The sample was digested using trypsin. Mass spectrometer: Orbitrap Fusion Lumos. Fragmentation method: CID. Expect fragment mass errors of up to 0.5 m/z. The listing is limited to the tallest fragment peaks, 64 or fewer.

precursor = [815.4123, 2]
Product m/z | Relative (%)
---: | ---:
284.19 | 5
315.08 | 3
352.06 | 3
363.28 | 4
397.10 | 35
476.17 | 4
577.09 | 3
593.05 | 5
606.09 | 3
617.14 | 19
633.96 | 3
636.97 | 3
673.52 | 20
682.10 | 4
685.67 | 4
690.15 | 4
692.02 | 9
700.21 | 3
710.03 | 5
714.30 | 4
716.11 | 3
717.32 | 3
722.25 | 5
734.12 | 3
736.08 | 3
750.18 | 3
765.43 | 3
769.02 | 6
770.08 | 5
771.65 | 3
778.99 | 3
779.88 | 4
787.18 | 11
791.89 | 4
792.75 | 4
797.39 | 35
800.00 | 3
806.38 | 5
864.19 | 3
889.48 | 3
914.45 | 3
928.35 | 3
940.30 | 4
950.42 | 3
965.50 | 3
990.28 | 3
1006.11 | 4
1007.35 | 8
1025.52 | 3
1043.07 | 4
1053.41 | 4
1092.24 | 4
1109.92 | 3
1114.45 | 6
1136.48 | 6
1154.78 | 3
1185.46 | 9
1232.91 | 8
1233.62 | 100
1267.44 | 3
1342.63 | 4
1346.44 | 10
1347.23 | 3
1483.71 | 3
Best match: WPIPEGMELTISEK (99%)
Mods: none
Formula: C74H116N16O23S
Calculated monoisotopic mass: 1628.8120 Da
Precursor mass error: -1.2 ppm
Explained intensity: 52%
Backbone bonds with an ion: 9 of 13
Neutral mass: 1628.810 Da
Fragment matches: 363.28 y3 +SEK; 577.09 y5 +TI; 690.15 y6 +L; 950.42 y8 +ME; 1007.35 y9 +G; 1233.62 y11 +PE; 617.14 y11^2+; 1346.44 y12 +I; 722.25 y13^2+ +P; 284.19 b2 +WP; 397.10 b3 +I; 940.30 b8; 1053.41 b9 +L; 1267.44 b11 +TI; 1483.71 b13 +SE; 673.52 y12^2+ or y6-NH3; 806.38 precursor-H2O^2+